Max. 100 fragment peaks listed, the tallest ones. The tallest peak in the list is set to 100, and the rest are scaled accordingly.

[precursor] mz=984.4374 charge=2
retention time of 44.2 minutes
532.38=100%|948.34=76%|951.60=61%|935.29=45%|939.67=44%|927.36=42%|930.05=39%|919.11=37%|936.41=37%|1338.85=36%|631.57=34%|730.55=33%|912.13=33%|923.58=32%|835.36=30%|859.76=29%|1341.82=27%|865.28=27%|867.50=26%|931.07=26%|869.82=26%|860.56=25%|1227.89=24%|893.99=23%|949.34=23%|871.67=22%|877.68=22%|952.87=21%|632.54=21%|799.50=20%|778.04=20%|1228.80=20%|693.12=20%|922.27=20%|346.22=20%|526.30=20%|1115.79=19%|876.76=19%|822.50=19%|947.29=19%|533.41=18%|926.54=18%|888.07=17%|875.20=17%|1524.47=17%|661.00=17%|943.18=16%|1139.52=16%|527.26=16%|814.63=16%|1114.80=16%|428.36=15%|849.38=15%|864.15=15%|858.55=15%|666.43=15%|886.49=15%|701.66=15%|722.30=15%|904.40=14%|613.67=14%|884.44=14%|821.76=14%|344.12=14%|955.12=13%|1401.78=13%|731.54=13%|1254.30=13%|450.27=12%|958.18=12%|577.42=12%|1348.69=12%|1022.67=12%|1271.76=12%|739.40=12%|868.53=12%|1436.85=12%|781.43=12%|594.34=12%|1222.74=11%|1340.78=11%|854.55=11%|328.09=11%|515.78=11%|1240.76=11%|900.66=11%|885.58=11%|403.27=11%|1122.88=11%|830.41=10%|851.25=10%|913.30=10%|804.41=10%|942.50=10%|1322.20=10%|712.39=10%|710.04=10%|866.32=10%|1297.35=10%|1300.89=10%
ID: S(ph)DNETNLQQQVVWGNR - high
Modified residues: phosphorylation on S1
Elemental formula: C78H123N26O32P
Intensity explained: 23%
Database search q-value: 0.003
Protein: C-myc promoter-binding protein (DENND4A, Q7Z401)
Position in protein: 1015-1030
Protein's organism: Homo sapiens
Stretches of unproven order: S1-E4, G14-R16
Fragment annotation: 346.22: y3, 428.36: b4-H3PO4, 526.30: b4, 532.38: y4, 533.41: y4 M+1, 631.57: y5, 730.55: y6, 731.54: y6 M+1, 854.55: b7, 858.55: y7, 884.44: b8-H3PO4, 935.29: p-H3PO4^2+, 1114.80: y9, 1227.89: y10, 1228.80: y10 M+1, 1338.85: b12-H3PO4, 1341.82: y11

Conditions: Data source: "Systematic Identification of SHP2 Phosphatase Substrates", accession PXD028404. The sample under study is from Homo sapiens. Peptides were generated by digestion with trypsin. Setup: LTQ Orbitrap Velos, CID. Fragment tolerance: 0.5 m/z.